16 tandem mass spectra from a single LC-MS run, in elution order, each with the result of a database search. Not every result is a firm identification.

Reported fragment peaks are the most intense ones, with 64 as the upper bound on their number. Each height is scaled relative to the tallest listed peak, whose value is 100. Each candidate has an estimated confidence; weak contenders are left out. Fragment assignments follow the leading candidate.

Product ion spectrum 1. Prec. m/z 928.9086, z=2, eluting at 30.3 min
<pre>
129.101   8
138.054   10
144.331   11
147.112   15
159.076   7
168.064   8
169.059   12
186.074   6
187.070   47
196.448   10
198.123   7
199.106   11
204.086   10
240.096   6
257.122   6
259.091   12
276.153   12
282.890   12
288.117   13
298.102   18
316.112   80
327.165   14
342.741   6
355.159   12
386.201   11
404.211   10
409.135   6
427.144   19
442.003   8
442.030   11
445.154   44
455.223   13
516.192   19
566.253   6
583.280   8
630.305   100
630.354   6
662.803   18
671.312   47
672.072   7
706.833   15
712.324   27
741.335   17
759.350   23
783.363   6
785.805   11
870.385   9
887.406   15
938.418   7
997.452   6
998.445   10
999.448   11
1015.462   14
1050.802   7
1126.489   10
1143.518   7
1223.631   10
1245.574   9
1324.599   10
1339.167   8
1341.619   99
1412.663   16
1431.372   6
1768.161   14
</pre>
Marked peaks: 147.112 (y1 +K), 276.153 (y2 +E), 404.211 (y3 +Q), 630.305 (y5 +PE), 759.350 (y6 +E), 887.406 (y7 +Q), 1015.462 (y8 +Q), 1143.518 (y9 +Q), 1341.619 (y11 +PT), 671.312 (y11^2), 1412.663 (y12 +A), 706.833 (y12^2), 187.070 (b2 +(+42.01)-SG), 316.112 (b3 +E), 445.154 (b4 +E), 516.192 (b5 +A), 129.101 (y1-H2O), 386.201 (y3-H2O), 741.335 (y6-H2O), 870.385 (y7-NH3), 997.452 (y8-H2O), 998.445 (y8-NH3), 1126.489 (y9-NH3), 1324.599 (y11-NH3), 662.803 (y11-NH3^2), 169.059 (b2-H2O), 298.102 (b3-H2O), 427.144 (b4-H2O), 159.076 (a2), 288.117 (a3), 199.106 (internal-PT), 257.122 (internal-QQ), 259.091 (internal-EE), 327.165 (internal-PTQ), 355.159 (internal-QEP), 455.223 (internal-PTQQ), 583.280 (internal-PTQQQ), 712.324 (internal-PTQQQE), 999.448 (y8-NH3 isotope)
Proposed peptide: (+42.01)-SGEEAPTQQQEPEQEK
Match probability: 0.99
Also possible: n/a
Modified residues: acetylation on the N-terminus
Mass error: -2.4 ppm
Neutral mass: 1855.803 Da

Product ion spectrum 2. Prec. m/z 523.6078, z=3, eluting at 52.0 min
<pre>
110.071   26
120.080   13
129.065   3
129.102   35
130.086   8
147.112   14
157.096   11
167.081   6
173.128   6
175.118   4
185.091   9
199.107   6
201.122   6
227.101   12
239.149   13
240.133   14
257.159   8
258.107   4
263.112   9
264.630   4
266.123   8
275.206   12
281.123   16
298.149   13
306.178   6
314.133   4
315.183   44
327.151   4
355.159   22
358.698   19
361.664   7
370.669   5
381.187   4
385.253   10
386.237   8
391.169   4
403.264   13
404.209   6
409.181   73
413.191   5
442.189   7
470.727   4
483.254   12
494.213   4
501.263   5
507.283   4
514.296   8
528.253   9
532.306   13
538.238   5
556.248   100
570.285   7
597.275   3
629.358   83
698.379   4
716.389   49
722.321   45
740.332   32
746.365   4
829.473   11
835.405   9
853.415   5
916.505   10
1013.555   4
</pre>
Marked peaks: 147.112 (y1 +K), 275.206 (y2 +K), 403.264 (y3 +Q), 532.306 (y4 +E), 629.358 (y5 +P), 315.183 (y5^2), 716.389 (y6 +S), 358.698 (y6^2), 829.473 (y7 +L), 916.505 (y8 +S), 1013.555 (y9 +P), 507.283 (y9^2), 281.123 (b2 +(+42.01)-TH), 409.181 (b3 +Q), 556.248 (b4 +F), 327.151 (b5^2 +P), 740.332 (b6 +S), 370.669 (b6^2), 853.415 (b7 +L), 470.727 (b8^2 +S), 129.102 (y1-H2O), 130.086 (y1-NH3), 385.253 (y3-H2O), 386.237 (y3-NH3), 514.296 (y4-H2O), 306.178 (y5-H2O^2), 698.379 (y6-H2O), 263.112 (b2-H2O), 391.169 (b3-H2O), 538.238 (b4-H2O), 722.321 (b6-H2O), 361.664 (b6-H2O^2), 835.405 (b7-H2O), 381.187 (a3), 528.253 (a4), 157.096 (internal-PS-CO), 167.081 (internal-PS-H2O), 173.128 (internal-SL-CO), 185.091 (internal-PS), 199.107 (internal-PE-CO), 201.122 (internal-SL), 227.101 (internal-PE), 257.159 (internal-QK), 258.107 (internal-EQ), 266.123 (internal-HQ), 314.133 (internal-SPE), 355.159 (internal-PEQ), 413.191 (internal-HQF), 442.189 (internal-SPEQ), 483.254 (internal-PEQK), 110.071 (imm(H)), 120.080 (imm(F))
Proposed peptide: (+42.01)-THQFPSLSPEQKK
Match probability: 0.99
Also possible: n/a
Modified residues: acetylation on the N-terminus
Mass error: +1.3 ppm
Neutral mass: 1567.802 Da

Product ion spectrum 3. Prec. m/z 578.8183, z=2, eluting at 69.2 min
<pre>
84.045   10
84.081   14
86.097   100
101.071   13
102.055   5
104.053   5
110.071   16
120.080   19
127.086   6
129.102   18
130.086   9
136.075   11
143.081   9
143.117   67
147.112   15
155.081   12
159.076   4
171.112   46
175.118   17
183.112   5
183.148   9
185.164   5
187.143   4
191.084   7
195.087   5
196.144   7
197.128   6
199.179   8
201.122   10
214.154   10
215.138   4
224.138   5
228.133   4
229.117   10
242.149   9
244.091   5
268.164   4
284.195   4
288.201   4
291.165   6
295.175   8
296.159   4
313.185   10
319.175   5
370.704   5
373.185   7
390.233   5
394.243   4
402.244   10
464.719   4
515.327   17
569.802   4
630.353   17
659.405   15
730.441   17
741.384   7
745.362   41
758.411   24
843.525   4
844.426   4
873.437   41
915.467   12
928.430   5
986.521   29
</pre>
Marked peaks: 175.118 (y1 +R), 288.201 (y2 +I), 402.244 (y3 +N), 515.327 (y4 +I), 630.353 (y5 +D), 758.411 (y6 +Q), 873.437 (y7 +D), 986.521 (y8 +L), 171.112 (b2 +AV), 284.195 (b3 +L), 741.384 (y6-NH3), 370.704 (y6-H2O^2), 143.117 (a2), 201.122 (internal-LD-CO), 228.133 (internal-IN), 229.117 (internal-LD), 244.091 (internal-DQ), 84.045 (imm(Q-NH3)), 86.097 (imm(L/I)), 101.071 (imm(Q))
Proposed peptide: AVLDQDINIR
Match probability: 0.99
Also possible: n/a
Modified residues: none
Mass error: -2.4 ppm
Neutral mass: 1155.622 Da
Likely co-fragmented peptide: GTGPIAGVIVGSK [z=2] - 147.112 (y1), 159.076 (b2), 291.165 (y3), 390.233 (y4), 659.405 (y7), 730.441 (y8), 843.525 (y9)

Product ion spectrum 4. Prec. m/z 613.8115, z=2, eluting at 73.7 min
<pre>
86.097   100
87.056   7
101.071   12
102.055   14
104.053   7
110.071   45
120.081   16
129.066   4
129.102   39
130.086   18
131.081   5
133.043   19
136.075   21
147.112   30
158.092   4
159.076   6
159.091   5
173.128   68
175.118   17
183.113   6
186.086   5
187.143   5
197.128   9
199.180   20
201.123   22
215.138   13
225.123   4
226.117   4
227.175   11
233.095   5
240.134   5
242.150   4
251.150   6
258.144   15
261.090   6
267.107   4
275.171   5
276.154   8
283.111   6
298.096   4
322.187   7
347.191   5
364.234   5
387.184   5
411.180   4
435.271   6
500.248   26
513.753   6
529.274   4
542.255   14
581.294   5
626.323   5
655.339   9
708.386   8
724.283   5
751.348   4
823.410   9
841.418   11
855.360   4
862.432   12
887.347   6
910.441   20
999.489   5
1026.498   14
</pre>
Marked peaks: 147.112 (y1 +K), 276.154 (y2 +E), 542.255 (y4 +HE), 655.339 (y5 +L), 841.418 (y6 +W), 1026.498 (y8 +GQ), 513.753 (y8^2), 201.123 (b2 +SL), 258.144 (b3 +G), 129.102 (y1-H2O), 130.086 (y1-NH3), 387.184 (y3-H2O), 823.410 (y6-H2O), 183.113 (b2-H2O), 240.134 (b3-H2O), 173.128 (a2), 158.092 (internal-GQ-CO), 186.086 (internal-GQ), 251.150 (internal-LH), 267.107 (internal-HE), 86.097 (imm(L/I)), 101.071 (imm(Q)), 102.055 (imm(E)), 110.071 (imm(H)), 159.091 (imm(W))
Proposed peptide: SLGQWLHEEK
Match probability: 0.99
Also possible: n/a
Modified residues: none
Mass error: -0.6 ppm
Neutral mass: 1225.608 Da

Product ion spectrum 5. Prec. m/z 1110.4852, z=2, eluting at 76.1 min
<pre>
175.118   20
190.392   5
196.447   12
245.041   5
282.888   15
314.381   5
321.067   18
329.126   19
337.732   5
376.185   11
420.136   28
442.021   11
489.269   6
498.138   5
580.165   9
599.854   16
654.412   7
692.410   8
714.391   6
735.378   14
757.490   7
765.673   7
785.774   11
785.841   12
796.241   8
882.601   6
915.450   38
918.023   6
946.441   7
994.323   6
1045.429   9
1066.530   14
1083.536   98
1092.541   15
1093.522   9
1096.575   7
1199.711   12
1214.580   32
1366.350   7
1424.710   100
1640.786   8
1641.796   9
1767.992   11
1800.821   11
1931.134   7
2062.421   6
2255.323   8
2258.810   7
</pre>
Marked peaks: 175.118 (y1 +R), 915.450 (y8), 1083.536 (y10 +PA), 1214.580 (y11 +M), 1424.710 (y13 +PI), 1640.786 (y15 +SE), 1800.821 (y16 +C(+57.02)), 321.067 (b2 +C(+57.02)C(+57.02)), 420.136 (b3 +V), 580.165 (b4 +C(+57.02)), 796.241 (b6 +SE), 1641.796 (y15 isotope)
Proposed peptide: C(+57.02)C(+57.02)VC(+57.02)SEPIMPAPGQEETVR
Match probability: 0.90
Also possible: n/a
Modified residues: carbamidomethylation on C1, carbamidomethylation on C2 and carbamidomethylation on C4
Mass error: +3.6 ppm
Neutral mass: 2218.956 Da

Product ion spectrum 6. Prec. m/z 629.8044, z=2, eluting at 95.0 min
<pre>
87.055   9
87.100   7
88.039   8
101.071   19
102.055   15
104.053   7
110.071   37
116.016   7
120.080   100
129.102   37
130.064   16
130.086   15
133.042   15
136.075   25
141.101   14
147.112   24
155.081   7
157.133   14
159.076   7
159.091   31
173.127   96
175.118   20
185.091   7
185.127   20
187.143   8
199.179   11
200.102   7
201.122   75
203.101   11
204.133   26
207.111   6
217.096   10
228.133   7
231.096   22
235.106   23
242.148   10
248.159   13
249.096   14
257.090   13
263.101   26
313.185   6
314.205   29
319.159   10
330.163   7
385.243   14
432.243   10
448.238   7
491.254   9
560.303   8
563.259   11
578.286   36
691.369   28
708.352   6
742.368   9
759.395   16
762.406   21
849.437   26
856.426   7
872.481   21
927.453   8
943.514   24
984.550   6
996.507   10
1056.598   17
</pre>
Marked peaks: 175.118 (y1 +R), 491.254 (y4 +SQT), 578.286 (y5 +S), 691.369 (y6 +L), 762.406 (y7 +A), 849.437 (y8 +S), 996.507 (y9 +F), 263.101 (b2 +FD), 235.106 (a2), 88.039 (imm(D)), 101.071 (imm(Q)), 120.080 (imm(F))
Proposed peptide: FDFSALSSQTR
Match probability: 0.99
Also possible: n/a
Modified residues: none
Mass error: -3.7 ppm
Neutral mass: 1257.594 Da

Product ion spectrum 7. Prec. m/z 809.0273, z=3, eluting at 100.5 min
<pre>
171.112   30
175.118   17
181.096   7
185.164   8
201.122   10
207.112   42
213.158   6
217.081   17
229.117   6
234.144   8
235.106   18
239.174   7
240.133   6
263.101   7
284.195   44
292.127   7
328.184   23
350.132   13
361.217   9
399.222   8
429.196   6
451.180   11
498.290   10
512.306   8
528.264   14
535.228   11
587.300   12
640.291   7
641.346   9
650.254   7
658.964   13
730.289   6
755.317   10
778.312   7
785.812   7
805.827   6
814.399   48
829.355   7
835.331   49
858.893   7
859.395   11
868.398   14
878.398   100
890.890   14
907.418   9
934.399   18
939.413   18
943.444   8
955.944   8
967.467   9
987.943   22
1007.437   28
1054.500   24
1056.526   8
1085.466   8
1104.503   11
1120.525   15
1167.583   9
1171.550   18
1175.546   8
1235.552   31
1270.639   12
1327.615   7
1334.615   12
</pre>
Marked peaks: 234.144 (y2 +SK), 890.890 (y15^2), 939.413 (y16^2 +P), 987.943 (y17^2 +P), 235.106 (b2 +SF), 350.132 (b3 +D), 451.180 (b4 +T), 1120.525 (y9-H2O), 858.893 (y15-CH4SO^2), 907.418 (y16-CH4SO^2), 955.944 (y17-CH4SO^2), 207.112 (a2), 859.395 (y15-CH4SO^2 isotope)
Proposed peptide: SFDTPPPPM(+15.99)DEGHDFYQTISK
Match probability: 0.90
Also possible: n/a
Modified residues: oxidation on M9
Mass error: +0.9 ppm
Neutral mass: 2424.060 Da

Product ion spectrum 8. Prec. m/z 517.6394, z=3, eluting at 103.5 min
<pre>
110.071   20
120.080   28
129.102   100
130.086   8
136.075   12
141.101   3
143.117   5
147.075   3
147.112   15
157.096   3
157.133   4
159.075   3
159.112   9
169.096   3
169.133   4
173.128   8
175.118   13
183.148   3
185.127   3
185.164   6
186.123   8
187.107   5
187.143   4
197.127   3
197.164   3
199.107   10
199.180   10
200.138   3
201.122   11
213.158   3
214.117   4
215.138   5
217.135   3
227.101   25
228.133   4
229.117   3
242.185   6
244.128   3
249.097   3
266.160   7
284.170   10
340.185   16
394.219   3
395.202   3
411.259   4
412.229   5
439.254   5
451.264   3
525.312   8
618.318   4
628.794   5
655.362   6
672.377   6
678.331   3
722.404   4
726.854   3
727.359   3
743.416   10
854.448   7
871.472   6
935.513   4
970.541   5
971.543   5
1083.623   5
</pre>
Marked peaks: 147.112 (y1 +K), 284.170 (y2 +H), 412.229 (y3 +Q), 525.312 (y4 +I), 672.377 (y5 +F), 743.416 (y6 +A), 871.472 (y7 +Q), 970.541 (y8 +V), 1083.623 (y9 +L), 655.362 (y11^2 +PE), 242.185 (b2 +LK), 129.102 (y1-H2O), 130.086 (y1-NH3), 266.160 (y2-H2O), 394.219 (y3-H2O), 395.202 (y3-NH3), 854.448 (y7-NH3), 340.185 (internal-PEL), 439.254 (internal-PELV), 110.071 (imm(H)), 120.080 (imm(F)), 971.543 (y8 isotope)
Proposed peptide: LKPELVQAFIQHK
Match probability: 0.99
Also possible: n/a
Modified residues: none
Mass error: -1.1 ppm
Neutral mass: 1549.896 Da

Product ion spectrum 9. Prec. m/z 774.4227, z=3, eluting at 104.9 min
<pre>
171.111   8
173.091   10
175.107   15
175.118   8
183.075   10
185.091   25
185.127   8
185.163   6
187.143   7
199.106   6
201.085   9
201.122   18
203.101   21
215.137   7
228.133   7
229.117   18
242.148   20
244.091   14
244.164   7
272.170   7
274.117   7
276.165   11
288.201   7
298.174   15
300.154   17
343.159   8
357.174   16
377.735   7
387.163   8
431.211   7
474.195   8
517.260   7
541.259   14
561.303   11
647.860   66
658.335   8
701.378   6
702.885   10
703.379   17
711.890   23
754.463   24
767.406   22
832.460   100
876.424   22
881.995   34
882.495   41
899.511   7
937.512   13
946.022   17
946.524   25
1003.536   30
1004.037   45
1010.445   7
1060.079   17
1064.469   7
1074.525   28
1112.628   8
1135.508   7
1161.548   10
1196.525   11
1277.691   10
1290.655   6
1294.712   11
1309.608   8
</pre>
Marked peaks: 175.118 (y1 +R), 272.170 (y2 +P), 754.463 (y7), 377.735 (y7^2), 1294.712 (y13), 647.860 (y13^2), 711.890 (y14^2 +Q), 832.460 (y16^2 +LQ), 881.995 (y17^2 +V), 946.022 (y18^2 +Q), 1003.536 (y19^2 +D), 1060.079 (y20^2 +L), 203.101 (b2 +TT), 431.211 (b4 +LD), 658.335 (b6 +QV), 1277.691 (y13-NH3), 702.885 (y14-H2O^2), 703.379 (y14-NH3^2), 767.406 (y15-NH3^2), 937.512 (y18-NH3^2), 185.091 (b2-H2O), 298.174 (b3-H2O), 541.259 (b5-H2O), 175.107 (a2), 171.111 (internal-AV), 173.091 (internal-TA), 187.143 (internal-TL-CO), 201.122 (internal-VT), 215.137 (internal-TL), 228.133 (internal-QV), 229.117 (internal-LD), 242.148 (internal-LQ), 244.091 (internal-DQ), 343.159 (internal-DQV), 357.174 (internal-LDQ), 882.495 (y17^2 isotope), 946.524 (y18^2 isotope), 1004.037 (y19^2 isotope)
Proposed peptide: TTLDQVLQQPGVTADAVGVRPR
Match probability: 0.90
Also possible: n/a
Modified residues: none
Mass error: -1.6 ppm
Neutral mass: 2320.246 Da

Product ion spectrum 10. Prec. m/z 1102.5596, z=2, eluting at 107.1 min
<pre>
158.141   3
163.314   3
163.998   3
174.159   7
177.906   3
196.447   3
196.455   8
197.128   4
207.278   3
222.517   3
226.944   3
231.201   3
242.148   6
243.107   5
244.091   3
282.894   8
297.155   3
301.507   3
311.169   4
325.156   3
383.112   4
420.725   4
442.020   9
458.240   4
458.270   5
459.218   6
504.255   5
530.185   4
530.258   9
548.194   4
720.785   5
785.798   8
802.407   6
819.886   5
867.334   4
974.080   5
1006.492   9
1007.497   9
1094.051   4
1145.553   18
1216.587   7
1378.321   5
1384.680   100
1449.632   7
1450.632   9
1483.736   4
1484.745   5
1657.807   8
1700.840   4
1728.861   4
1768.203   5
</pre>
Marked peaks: 458.270 (y4), 1145.553 (y10), 1216.587 (y11 +A), 1384.680 (y13 +PA), 1483.736 (y14 +V), 1657.807 (y16 +SS), 1728.861 (y17 +A), 242.148 (b2 +QL), 311.169 (b3-H2O), 458.240 (b4-H2O), 459.218 (b4-NH3), 530.258 (b5-NH3), 802.407 (b8-H2O), 197.128 (internal-VP), 1484.745 (y14 isotope)
Proposed peptide: QLSFASSVPAAPTQMETPVSR
Match probability: 0.90
Also possible: n/a
Modified residues: none
Mass error: +4.7 ppm
Neutral mass: 2203.105 Da

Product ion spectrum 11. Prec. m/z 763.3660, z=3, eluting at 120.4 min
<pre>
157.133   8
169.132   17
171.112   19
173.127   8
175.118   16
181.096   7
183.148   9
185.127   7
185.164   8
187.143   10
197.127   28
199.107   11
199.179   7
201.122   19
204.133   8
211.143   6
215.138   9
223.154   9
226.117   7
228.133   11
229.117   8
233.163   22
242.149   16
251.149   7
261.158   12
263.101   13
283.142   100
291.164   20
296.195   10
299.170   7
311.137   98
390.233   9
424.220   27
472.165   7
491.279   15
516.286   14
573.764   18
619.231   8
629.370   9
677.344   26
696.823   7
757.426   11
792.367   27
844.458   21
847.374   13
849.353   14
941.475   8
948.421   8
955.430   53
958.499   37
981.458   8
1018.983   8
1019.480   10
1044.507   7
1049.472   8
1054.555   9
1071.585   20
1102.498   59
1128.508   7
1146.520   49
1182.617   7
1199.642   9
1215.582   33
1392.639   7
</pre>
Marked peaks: 849.353 (y7), 948.421 (y8 +V), 1049.472 (y9 +T), 1146.520 (y10 +P), 573.764 (y10^2), 847.374 (b8), 1128.508 (y10-H2O), 472.165 (b5-H2O), 619.231 (b6-H2O)
Proposed peptide: ESGTDFPIPVVPTVNDNETEK
Match probability: 0.90
Also possible: n/a
Modified residues: none
Mass error: -4.1 ppm
Neutral mass: 2287.076 Da
Likely co-fragmented peptide: FDIQANSTTLQLNSQLNNIR [z=3] - 175.118 (y1), 263.101 (b2), 516.286 (y4), 629.370 (y5), 757.426 (y6), 844.458 (y7), 958.499 (y8), 1071.585 (y9), 1199.642 (y10)

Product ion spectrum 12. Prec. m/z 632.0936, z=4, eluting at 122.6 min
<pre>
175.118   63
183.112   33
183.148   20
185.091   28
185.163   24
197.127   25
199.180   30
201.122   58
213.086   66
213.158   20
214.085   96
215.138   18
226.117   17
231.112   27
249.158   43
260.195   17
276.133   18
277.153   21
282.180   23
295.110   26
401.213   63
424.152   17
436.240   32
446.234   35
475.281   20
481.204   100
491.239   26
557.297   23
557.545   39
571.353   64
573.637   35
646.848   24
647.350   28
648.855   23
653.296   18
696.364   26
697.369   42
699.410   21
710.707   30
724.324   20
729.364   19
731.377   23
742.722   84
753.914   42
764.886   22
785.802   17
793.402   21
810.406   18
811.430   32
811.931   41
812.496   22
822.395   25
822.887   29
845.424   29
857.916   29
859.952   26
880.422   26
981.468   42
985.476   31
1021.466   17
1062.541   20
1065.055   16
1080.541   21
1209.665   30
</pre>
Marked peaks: 175.118 (y1 +R), 571.353 (y5), 699.410 (y6 +Q), 812.496 (y7 +L), 475.281 (y8^2 +H), 1209.665 (y10 +PY), 648.855 (y11^2 +S), 1065.055 (y19^2), 742.722 (y20^3 +P), 557.297 (y20^4), 201.122 (b2 +IS), 183.112 (b2-H2O), 282.180 (b3-H2O), 557.545 (y20^4 isotope)
Proposed peptide: ISVPPDVSSPLHSPYHLQPIVSR
Match probability: 0.90
Also possible: n/a
Modified residues: none
Mass error: +0.6 ppm
Neutral mass: 2524.345 Da

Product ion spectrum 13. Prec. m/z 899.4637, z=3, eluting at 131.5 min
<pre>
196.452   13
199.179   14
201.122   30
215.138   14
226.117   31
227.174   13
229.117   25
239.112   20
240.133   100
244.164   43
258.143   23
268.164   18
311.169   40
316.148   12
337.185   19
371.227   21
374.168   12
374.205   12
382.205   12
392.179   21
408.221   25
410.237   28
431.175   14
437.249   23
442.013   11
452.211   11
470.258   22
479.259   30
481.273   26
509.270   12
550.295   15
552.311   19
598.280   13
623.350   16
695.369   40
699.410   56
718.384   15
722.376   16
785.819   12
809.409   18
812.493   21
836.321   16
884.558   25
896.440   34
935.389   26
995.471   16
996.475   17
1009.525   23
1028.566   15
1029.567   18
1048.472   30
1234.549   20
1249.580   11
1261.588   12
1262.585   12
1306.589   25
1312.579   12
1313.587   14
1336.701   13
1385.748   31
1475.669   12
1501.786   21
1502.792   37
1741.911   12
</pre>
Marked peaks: 244.164 (y2 +PK), 470.258 (y4 +PE), 695.369 (y6 +PQ), 809.409 (y7 +N), 896.440 (y8 +S), 1009.525 (y9 +L), 1336.701 (y12 +DVL), 718.384 (y13^2 +V), 1261.588 (b12), 1475.669 (b14 +VD), 598.280 (b6-NH3), 1262.585 (b12 isotope)
Proposed peptide: QTGTNISLTETDVDVLLSNPQPEPK
Match probability: 0.90
Also possible: n/a
Modified residues: none
Mass error: +5.2 ppm
Neutral mass: 2695.369 Da

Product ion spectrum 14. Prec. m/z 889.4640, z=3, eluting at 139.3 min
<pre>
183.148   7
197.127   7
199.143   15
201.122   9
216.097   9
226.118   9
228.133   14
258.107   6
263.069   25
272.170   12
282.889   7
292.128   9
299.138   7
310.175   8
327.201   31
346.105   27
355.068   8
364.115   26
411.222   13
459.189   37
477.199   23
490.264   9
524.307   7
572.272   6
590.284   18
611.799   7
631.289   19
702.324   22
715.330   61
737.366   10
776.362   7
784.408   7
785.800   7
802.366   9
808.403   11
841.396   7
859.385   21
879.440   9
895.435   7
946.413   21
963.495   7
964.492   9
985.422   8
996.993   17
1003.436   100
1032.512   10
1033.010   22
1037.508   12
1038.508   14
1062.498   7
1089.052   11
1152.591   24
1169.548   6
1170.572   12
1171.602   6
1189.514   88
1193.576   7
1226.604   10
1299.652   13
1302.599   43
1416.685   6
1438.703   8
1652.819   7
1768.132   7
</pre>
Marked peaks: 310.175 (y2 +YK), 411.222 (y3 +T), 524.307 (y4 +L), 1152.591 (y10), 1299.652 (y11 +F), 996.993 (y18^2), 1032.512 (y19^2 +A), 1089.052 (y20^2 +L), 1170.572 (y21^2 +Y), 199.143 (b2 +VV), 327.201 (b3 +Q), 490.264 (b4 +Y), 1038.508 (y9-NH3), 1033.010 (y19^2 isotope)
Proposed peptide: VVQYLAGANVSHQFPISEAMLTYK
Match probability: 0.90
Also possible: n/a
Modified residues: none
Mass error: +4.8 ppm
Neutral mass: 2665.370 Da
Likely co-fragmented peptide: DM(+15.99)TLLWGSGSPPC(+57.02)WR [z=2] - 263.069 (b2), 364.115 (b3), 477.199 (b4), 590.284 (b5), 715.330 (y5), 776.362 (b6), 802.366 (y6), 859.385 (y7), 946.413 (y8), 1003.436 (y9), 1189.514 (y10), 1302.599 (y11)

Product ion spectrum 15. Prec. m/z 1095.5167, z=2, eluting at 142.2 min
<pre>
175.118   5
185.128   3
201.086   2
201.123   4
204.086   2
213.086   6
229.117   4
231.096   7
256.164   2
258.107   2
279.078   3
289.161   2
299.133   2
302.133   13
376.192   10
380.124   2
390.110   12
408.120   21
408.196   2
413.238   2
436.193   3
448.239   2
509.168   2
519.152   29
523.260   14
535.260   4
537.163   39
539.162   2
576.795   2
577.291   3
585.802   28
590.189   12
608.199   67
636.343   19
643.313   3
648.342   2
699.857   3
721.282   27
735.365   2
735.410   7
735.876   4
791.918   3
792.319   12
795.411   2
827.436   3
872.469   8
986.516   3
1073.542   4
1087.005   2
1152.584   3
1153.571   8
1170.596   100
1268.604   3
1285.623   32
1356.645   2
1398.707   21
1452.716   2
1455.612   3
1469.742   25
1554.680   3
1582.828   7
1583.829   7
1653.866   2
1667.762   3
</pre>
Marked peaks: 448.239 (y4), 229.117 (b2 +DI), 201.123 (a2), 1087.005 (precursor-NH3^2)
Proposed peptide: DIIDSQYTDQWYTLSDVK
Match probability: 0.60
Also possible: EGILGC(+57.02)ESFGQEEFYIRR 0.10
Neutral mass: 2189.019 Da

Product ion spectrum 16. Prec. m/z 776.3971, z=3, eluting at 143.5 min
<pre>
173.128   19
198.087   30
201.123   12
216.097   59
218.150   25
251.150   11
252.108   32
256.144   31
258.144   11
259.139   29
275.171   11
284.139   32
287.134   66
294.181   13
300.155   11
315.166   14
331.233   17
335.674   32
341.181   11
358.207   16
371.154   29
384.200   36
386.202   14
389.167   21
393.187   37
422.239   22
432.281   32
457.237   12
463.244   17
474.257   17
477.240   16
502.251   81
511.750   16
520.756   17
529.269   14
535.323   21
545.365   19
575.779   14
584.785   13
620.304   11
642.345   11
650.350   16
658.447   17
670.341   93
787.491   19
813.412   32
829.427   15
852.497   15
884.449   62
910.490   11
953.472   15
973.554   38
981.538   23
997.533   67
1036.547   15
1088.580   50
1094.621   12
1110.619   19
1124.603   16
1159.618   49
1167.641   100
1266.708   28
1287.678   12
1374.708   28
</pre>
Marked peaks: 218.150 (y2 +AK), 331.233 (y3 +L), 432.281 (y4 +T), 545.365 (y5 +L), 658.447 (y6 +L), 787.491 (y7 +E), 973.554 (y9 +GE), 1088.580 (y10 +D), 1159.618 (y11 +A), 1287.678 (y12 +Q), 1374.708 (y13 +S), 829.427 (y15^2 +PW), 252.108 (b2 +HN), 389.167 (b3 +H), 502.251 (b4 +L), 300.155 (b5^2 +P), 670.341 (b6 +A), 335.674 (b6^2), 384.200 (b7^2 +P), 953.472 (b8 +W), 477.240 (b8^2), 520.756 (b9^2 +S), 584.785 (b10^2 +Q), 620.304 (b11^2 +A), 201.123 (y2-NH3), 371.154 (b3-H2O), 511.750 (b9-H2O^2), 575.779 (b10-H2O^2), 474.257 (a4), 642.345 (a6), 198.087 (internal-SQ-H2O), 216.097 (internal-SQ), 251.150 (internal-HL), 256.144 (internal-PW-CO), 284.139 (internal-PW), 287.134 (internal-SQA)
Proposed peptide: HNHLPAPWSQADGEELLTLAK
Match probability: 0.99
Also possible: n/a
Modified residues: none
Mass error: -0.5 ppm
Neutral mass: 2326.169 Da

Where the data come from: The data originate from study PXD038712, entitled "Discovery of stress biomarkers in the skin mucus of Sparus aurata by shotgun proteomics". The sample was obtained from Sparus aurata. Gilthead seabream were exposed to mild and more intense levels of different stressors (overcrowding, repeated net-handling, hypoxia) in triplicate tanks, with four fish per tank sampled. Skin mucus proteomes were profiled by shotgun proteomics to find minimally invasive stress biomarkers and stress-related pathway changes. Recorded for this sample: material: skin mucus; treatment: hypoxia. The digest was prepared with trypsin. Spectra from Q Exactive.